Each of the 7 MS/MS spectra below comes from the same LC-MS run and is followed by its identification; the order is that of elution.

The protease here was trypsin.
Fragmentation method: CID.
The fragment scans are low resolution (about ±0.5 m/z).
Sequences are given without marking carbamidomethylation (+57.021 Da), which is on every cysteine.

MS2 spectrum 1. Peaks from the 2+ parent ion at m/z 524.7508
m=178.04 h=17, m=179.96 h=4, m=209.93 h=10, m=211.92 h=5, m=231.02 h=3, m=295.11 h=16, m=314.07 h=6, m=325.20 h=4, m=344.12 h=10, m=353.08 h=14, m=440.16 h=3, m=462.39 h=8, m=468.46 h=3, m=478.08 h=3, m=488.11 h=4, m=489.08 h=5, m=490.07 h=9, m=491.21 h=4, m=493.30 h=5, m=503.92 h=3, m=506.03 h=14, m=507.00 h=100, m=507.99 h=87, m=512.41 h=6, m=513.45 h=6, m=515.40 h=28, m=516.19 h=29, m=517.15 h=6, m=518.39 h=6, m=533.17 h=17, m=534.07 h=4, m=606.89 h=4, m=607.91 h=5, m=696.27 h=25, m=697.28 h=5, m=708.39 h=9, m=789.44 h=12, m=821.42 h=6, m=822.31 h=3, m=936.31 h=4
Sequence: [-17.0265]-QLGAYADAEK - 90%
Cleavages seen: 2 of 9
Fragment matches: a4 325.20; b4 353.08; y5 533.17; y5 iso1 534.07; y6 696.27; y6 iso1 697.28

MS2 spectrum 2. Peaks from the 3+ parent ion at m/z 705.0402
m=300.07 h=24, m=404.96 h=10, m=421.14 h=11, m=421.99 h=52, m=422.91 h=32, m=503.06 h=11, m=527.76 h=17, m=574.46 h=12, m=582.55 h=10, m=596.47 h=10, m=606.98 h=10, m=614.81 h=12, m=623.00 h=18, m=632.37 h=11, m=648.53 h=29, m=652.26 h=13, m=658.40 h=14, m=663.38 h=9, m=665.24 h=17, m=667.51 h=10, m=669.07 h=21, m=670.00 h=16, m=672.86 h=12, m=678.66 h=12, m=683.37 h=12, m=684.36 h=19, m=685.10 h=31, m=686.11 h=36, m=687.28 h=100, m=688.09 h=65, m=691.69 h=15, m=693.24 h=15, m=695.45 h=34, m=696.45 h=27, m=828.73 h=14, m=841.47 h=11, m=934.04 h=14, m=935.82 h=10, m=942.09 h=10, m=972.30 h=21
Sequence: VAPNYHLYTPAEVEAVIAR - 90%
Cleavages seen: 5 of 18
Fragment matches: y10++ 527.76; b11++ 614.81; y17+++ 648.53; y6 658.40; b6-NH3 665.24; b15++ 828.73; y17++ 972.30

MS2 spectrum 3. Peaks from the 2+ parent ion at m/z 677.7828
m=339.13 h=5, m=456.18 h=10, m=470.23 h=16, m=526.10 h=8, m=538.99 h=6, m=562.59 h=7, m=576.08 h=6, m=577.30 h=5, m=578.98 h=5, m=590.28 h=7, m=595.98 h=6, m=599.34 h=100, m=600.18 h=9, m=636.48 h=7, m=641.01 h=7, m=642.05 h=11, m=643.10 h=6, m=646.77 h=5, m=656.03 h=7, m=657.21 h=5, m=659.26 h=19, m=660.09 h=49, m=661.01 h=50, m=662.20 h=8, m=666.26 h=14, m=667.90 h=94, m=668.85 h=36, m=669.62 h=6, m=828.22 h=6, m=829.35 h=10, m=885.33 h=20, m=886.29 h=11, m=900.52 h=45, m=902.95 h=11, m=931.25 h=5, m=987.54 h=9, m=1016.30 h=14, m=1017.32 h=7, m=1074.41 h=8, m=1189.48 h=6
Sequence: VAPAMGGGGMGGMDF - 99%
Cleavages seen: 7 of 14
Fragment matches: b4 339.13; b5 470.23; y5 526.10; y6 657.21; y9 828.22; b10 829.35; y10 885.33; y11 1016.30; y11 iso1 1017.32; b13 1074.41; b14 1189.48

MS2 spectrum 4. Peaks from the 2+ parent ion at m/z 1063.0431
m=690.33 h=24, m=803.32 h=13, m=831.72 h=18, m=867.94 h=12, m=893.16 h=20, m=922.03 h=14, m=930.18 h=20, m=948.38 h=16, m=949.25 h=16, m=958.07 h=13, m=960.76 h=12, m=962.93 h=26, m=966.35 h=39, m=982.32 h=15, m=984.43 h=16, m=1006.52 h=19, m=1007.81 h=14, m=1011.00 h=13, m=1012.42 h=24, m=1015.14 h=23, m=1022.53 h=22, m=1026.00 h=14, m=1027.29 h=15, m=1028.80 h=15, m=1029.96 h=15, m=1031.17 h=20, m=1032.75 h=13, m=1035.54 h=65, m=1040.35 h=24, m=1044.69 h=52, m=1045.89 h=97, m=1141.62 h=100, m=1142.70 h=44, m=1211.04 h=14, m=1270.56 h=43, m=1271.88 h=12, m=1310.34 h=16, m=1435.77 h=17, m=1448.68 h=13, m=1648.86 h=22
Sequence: TVYVFGSTEPQLLNVGGESK - 90%
Cleavages seen: 8 of 19
Fragment matches: y7 690.33; y8 803.32; y18++ 962.93; b9-H2O 966.35; b9 984.43; y19++ 1012.42; y10 1044.69; y11 1141.62; y11 iso1 1142.70; y12 1270.56; b13 1435.77; b15 1648.86

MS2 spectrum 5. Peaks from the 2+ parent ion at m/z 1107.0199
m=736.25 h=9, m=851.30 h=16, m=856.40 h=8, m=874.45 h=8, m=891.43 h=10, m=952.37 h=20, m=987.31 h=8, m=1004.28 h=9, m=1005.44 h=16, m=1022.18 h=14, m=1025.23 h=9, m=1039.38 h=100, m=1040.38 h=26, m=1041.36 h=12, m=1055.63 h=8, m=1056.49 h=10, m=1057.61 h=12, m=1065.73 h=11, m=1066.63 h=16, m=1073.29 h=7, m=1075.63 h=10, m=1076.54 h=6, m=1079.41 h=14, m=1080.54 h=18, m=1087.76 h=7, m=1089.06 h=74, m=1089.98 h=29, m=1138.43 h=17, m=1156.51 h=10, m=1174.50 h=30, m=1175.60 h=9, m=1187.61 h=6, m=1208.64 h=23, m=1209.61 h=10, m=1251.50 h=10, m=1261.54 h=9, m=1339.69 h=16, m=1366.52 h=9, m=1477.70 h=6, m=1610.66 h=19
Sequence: GILGYVDEDLVSTDFQGDNR - 90%
Cleavages seen: 9 of 19
Fragment matches: y6 736.25; y7 851.30; y8 952.37; y18++ 1022.18; y9 1039.38; y9 iso1 1040.38; y10 1138.43; b11-H2O 1156.51; b11 1174.50; b11 iso1 1175.60; y11 1251.50; b12 1261.54; y12 1366.52; b14 1477.70; y14 1610.66

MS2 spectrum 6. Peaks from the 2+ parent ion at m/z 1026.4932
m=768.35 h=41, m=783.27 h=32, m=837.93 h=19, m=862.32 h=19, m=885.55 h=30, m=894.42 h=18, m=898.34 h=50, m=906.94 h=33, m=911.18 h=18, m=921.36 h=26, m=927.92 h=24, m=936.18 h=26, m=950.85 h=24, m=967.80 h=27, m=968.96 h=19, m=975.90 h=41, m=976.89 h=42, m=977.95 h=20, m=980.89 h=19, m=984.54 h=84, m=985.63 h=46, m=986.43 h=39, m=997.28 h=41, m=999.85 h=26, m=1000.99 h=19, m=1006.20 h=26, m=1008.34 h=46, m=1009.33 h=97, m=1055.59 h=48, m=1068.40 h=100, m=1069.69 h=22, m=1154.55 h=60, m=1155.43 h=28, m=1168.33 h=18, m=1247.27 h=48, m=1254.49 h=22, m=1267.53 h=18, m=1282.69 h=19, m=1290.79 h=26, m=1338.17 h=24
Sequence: [+42.0106]-ATANLSSVVVAVDGSEESM[+15.9949]K - 90%
Cleavages seen: 5 of 19
Fragment matches: b8-H2O 768.35; y7 783.27; b9 885.55; y8 898.34; b10 984.54; b10 iso1 985.63; y9 997.28; b11 1055.59; y10 1068.40; b12 1154.55; b12 iso1 1155.43

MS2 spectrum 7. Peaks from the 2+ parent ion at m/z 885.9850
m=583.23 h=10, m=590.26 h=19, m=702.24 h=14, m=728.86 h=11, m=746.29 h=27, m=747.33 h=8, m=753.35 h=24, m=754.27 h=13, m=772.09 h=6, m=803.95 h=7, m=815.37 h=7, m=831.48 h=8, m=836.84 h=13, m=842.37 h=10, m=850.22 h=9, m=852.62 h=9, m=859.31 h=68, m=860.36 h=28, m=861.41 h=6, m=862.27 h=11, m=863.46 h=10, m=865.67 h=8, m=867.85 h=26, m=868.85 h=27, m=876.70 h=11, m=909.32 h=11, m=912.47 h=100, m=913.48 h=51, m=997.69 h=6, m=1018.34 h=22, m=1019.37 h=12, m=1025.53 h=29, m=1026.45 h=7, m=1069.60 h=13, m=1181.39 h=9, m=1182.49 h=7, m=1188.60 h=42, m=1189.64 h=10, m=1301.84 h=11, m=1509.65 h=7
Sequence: LDQLIYIPLPDVESR - 99%
Cleavages seen: 8 of 14
Fragment matches: b5 583.23; y6 702.24; b6 746.29; b6 iso1 747.33; y13++ 772.09; y7 815.37; a7 831.48; b7-NH3 842.37; b7 859.31; b7 iso1 860.36; y8 912.47; y8 iso1 913.48; y9 1025.53; y9 iso1 1026.45; b9 1069.60; y10 1188.60; y10 iso1 1189.64; y11 1301.84; b13 1509.65